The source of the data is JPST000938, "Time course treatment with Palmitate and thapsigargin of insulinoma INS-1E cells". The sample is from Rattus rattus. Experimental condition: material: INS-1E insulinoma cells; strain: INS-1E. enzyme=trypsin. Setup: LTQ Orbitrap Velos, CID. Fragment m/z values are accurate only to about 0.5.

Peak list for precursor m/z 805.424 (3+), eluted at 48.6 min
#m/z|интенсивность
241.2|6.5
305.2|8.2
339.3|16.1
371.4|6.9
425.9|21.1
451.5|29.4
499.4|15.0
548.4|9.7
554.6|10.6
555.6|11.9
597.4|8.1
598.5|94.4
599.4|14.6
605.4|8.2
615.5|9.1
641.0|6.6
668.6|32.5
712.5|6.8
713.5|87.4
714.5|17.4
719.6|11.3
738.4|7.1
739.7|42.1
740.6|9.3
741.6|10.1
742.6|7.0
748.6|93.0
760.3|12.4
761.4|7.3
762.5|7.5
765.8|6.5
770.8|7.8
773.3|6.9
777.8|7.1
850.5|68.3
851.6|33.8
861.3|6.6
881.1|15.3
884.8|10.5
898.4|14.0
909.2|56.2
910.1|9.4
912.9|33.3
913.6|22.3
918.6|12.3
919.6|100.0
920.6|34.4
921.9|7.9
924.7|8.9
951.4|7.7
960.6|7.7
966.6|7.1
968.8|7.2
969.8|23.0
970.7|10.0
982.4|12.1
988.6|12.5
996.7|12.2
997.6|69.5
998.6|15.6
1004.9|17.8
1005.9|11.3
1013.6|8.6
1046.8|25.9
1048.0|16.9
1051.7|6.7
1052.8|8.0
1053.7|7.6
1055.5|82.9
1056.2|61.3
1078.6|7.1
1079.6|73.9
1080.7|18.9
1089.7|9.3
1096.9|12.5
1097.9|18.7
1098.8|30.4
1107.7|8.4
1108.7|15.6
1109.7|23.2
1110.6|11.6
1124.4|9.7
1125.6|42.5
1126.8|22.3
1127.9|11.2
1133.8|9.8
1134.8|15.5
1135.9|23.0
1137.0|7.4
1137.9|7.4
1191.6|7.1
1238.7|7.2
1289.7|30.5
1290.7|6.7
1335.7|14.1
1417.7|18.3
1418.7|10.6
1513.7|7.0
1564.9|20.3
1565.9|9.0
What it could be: {"(+42.01)-SELK(+304.21)DC(+57.02)PLQFHDFK(+304.21)": "firm"}
Calculated monoisotopic mass: 2413.2561 Da; Share of listed intensity explained: 53%; Bond coverage: 11 of 13; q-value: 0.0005
Peak annotations: 241.2 (b2-H2O), 425.9 (y4++), 451.5 (y1), 499.4 (y5++ or y9+++), 598.5 (y2), 599.4 (y2 isotope), 668.6 (y8++), 713.5 (y3), 714.5 (y3 isotope), 719.6 (y12+++), 748.6 (y9++), 762.5 (y13+++), 850.5 (y4), 909.2 (b12++), 919.6 (b5), 920.6 (b5 isotope), 997.6 (y5), 998.6 (y5 isotope), 1078.6 (y12++), 1079.6 (b6), 1080.7 (b6 isotope), 1107.7 (y6-H2O), 1108.7 (y6-NH3), 1125.6 (y6), 1126.8 (y6 isotope), 1238.7 (y7), 1289.7 (b8), 1290.7 (b8 isotope), 1335.7 (y8), 1417.7 (b9), 1418.7 (b9 isotope), 1564.9 (b10), 1565.9 (b10 isotope)